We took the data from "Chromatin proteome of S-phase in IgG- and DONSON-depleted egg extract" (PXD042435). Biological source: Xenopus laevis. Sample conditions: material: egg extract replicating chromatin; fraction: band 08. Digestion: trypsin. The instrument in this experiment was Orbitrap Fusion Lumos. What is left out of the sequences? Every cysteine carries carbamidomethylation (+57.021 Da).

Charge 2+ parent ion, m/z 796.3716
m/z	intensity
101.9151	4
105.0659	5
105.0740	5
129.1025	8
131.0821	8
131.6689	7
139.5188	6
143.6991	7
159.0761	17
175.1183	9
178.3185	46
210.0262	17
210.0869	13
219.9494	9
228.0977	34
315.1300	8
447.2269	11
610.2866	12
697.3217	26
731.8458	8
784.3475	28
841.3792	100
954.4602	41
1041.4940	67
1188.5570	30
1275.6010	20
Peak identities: 841.3792 y9 | 1041.4940 y11 | 954.4602 y10 | 228.0977 b3-H2O | 1188.5570 y12 | 784.3475 y8 | 697.3217 y7 | 1275.6010 y13 | 159.0761 b2 | 610.2866 y6 | 447.2269 y5 | 175.1183 y1 | 131.0821 a2
What it could be: {"ASSASFSLGSSYGGASR": "99%"}
PTMs: none | Calculated mass: 1590.7274 Da | Explained intensity: 74% | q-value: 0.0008